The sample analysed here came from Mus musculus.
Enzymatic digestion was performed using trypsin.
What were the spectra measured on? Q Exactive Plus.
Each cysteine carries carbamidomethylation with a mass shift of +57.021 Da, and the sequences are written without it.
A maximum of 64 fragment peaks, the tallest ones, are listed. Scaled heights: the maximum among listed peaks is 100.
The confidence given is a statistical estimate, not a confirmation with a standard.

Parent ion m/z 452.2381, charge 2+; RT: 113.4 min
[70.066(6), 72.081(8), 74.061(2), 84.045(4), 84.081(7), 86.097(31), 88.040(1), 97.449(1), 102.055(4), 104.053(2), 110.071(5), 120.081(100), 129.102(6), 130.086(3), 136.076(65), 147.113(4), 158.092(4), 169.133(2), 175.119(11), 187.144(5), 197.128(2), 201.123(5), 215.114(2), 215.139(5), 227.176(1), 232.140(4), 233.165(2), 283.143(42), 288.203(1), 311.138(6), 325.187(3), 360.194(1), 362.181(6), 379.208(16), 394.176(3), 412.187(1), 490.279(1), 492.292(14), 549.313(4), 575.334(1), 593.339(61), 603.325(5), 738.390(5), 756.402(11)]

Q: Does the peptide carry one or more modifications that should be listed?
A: No, there is none to report.

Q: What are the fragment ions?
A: 175.119: y1; 232.140: y2; 379.208: y3; 492.292: y4; 593.339: y5; 756.402: y6; 311.138: b2; 412.187: b3; 158.092: y1-NH3; 215.114: y2-NH3; 362.181: y3-NH3; 575.334: y5-H2O; 738.390: y6-H2O; 394.176: b3-H2O; 283.143: a2; 187.144: TL-CO internal; 197.128: TL-H2O internal; 215.139: TL internal; 74.061: imm(T); 86.097: imm(L/I); 120.081: imm(F); 136.076: imm(Y)

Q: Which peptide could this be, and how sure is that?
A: FYTLFGR - 0.99

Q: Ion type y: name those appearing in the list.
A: y1, y2, y3, y4, y5 and y6.

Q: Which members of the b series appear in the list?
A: b2 and b3.

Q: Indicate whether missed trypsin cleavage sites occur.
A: No, none.

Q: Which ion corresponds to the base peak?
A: The ion imm(F) gives the peak at m/z 120.081; it corresponds to the immonium ion of phenylalanine.